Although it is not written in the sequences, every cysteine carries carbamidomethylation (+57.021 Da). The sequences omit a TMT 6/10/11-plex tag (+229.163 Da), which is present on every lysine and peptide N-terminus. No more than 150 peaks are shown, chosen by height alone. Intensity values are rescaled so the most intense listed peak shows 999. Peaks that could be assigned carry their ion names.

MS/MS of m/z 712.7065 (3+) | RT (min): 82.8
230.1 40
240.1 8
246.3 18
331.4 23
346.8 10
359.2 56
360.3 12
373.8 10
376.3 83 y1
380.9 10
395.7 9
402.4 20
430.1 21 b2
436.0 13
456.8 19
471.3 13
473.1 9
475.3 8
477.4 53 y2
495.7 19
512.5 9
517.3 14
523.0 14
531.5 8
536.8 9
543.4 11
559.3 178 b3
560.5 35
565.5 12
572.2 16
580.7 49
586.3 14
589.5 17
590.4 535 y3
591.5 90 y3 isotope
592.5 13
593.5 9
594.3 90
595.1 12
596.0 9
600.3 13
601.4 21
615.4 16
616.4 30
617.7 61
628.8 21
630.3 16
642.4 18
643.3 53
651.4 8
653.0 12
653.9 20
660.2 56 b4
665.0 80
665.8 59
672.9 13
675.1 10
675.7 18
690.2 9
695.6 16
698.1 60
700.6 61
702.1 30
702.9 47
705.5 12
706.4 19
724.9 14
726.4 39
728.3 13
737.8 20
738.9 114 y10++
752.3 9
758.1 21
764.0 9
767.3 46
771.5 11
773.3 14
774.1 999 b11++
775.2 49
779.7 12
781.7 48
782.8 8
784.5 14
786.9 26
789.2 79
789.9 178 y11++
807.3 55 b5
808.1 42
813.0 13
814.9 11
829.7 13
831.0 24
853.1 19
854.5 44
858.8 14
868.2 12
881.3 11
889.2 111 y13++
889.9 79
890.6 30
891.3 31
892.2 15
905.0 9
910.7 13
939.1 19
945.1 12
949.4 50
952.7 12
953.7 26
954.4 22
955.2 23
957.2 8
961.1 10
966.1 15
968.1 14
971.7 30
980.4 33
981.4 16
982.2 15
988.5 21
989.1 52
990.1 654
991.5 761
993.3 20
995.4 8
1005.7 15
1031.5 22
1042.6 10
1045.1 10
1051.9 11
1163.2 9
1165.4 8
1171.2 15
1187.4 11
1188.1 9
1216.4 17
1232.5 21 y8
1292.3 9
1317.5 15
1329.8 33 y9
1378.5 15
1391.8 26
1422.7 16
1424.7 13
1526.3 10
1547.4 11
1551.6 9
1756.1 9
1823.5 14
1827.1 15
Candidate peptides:
* EAETFPFNPFDLTK, carrying a sodium ion in place of a proton (+21.982 Da) at an undetermined site [very likely]

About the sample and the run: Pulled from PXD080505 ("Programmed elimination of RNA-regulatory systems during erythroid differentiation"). The study covers Homo sapiens and Mus musculus. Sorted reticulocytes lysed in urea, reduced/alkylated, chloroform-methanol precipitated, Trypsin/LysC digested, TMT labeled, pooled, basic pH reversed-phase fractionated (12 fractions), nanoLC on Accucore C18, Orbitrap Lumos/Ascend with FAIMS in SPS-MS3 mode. Conditions of this sample: material: sorted blood reticulocytes; method: TMT multiplexed, SPS-MS3 with FAIMS; fraction: BPRP fraction 09. Protein digestion was performed with trypsin. Fragmentation mode: CID. Fragment m/z values are accurate only to about 0.5.